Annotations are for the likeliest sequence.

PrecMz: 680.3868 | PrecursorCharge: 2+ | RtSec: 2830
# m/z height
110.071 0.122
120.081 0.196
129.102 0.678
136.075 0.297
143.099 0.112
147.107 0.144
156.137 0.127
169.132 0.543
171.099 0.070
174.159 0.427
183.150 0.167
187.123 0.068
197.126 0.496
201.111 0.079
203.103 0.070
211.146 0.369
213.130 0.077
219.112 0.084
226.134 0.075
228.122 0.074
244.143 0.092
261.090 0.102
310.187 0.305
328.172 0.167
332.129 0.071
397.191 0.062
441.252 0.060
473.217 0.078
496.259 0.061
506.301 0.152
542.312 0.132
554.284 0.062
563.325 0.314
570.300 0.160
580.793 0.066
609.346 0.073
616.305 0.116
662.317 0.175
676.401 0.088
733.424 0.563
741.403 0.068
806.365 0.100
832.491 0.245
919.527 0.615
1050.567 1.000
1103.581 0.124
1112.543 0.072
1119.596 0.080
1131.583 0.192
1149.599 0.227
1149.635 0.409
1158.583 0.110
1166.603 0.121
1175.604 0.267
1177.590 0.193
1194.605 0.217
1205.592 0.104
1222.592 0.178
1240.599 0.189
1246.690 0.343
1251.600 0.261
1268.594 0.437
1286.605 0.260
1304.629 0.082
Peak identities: y4 at 506.301 | y5 at 563.325 | y6 at 676.401 | y7 at 733.424 | y8 at 832.491 | y9 at 919.527 | y10 at 1050.567 | y11 at 1149.635 | y12 at 1246.690 | b2 at 211.146 | b4 at 441.252 | y1-H2O at 129.102 | b6-H2O at 609.346 | a2 at 183.150 | PVM internal at 328.172 | immonium Y at 136.075
Putative peptide: IPVMSVGLGPVYK
How sure: very strong
Competing matches: n/a
Calculated mass: 1358.7632 Da | Mass error: -3.0 ppm | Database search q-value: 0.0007 | Precursor neutral mass: 1358.759 Da | Residues the ladder does not order: P10-K13

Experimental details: Proteins were subjected to digestion with trypsin.